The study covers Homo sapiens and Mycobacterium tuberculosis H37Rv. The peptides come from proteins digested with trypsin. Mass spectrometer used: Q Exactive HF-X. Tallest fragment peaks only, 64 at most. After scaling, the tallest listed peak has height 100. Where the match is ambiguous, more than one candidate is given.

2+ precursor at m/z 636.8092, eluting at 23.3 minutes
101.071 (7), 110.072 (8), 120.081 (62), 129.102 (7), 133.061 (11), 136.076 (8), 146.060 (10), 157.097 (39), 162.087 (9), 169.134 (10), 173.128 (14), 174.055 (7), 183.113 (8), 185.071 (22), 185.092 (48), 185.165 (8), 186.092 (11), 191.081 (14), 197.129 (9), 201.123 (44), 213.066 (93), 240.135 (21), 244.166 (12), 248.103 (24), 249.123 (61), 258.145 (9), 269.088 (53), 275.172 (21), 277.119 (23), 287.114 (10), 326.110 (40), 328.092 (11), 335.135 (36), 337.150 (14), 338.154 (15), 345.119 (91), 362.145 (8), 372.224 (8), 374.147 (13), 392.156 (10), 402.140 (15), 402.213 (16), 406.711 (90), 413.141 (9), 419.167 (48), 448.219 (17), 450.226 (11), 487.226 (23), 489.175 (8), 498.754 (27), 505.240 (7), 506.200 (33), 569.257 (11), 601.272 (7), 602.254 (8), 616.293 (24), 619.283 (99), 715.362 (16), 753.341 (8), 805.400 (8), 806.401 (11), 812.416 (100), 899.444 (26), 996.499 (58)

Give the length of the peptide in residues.
Residues: 11.

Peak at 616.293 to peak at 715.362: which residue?
Gap 99.069: valine (V), residue mass 99.068.

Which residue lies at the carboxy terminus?
K, lysine.

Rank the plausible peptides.
FEPSPVEDQPK - almost certain

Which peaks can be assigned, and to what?
  101.071 Imm-Q
  120.081 Imm-F
  129.102 y1-H2O
  244.166 y2
  249.123 a2
  277.119 b2
  372.224 y3
  406.711 y7^2
  450.226 y8^2
  498.754 y9^2
  569.257 PVEDQ internal
  616.293 y5
  715.362 y6
  812.416 y7
  899.444 y8
  996.499 y9